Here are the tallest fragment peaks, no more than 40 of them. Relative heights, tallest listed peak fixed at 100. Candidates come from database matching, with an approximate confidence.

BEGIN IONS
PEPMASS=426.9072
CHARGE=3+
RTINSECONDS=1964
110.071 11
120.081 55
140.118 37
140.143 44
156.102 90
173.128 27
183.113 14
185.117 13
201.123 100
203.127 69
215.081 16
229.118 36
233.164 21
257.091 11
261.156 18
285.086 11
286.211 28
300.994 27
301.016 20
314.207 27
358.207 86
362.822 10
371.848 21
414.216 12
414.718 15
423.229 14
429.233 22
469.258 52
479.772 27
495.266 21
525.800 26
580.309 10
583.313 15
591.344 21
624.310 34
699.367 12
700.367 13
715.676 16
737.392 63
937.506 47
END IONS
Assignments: 261.156 [y3 +GGK], 358.207 [y4 +P], 495.266 [y5 +H], 624.310 [y6 +E], 737.392 [y7 +I], 937.506 [y8 +K(+72.02)], 469.258 [y8²⁺], 525.800 [y9²⁺ +I], 583.313 [y10²⁺ +D], 229.118 [b2 +ID], 201.123 [a2], 314.207 [a3], 429.233 [int DIK(+72.02)], 580.309 [int K(+72.02)IEH], 110.071 [imm H]
Candidate sequences:
1. IDIK(+72.02)IEHPGGK (90%)
Mods: lactylation on K4; Elemental formula: C57H95N15O18; Calculated monoisotopic mass: 1277.6980 Da; Backbone bonds with an ion: 8 of 10; Source protein: Apolipophorins (LOC113210405, A0A9C6UD72); Protein positions: 1915-1925; Order taken from the database: G9-K11

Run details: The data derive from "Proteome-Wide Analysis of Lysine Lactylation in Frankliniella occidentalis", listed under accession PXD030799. The biological material was derived from Frankliniella sp. BIOUG14947-G11. Whole thrips ground in liquid nitrogen, urea lysis, TCA precipitation, trypsin digestion, anti-L-lactyllysine antibody immunoaffinity enrichment; nanoLC reversed-phase C18, 60 min gradient, Orbitrap data-dependent MS/MS (HCD). Sample conditions: material: whole insect; extract: anti-lactyllysine immunoaffinity enrichment. The proteins underwent trypsin digestion. Run on Q Exactive HF, fragmented with HCD.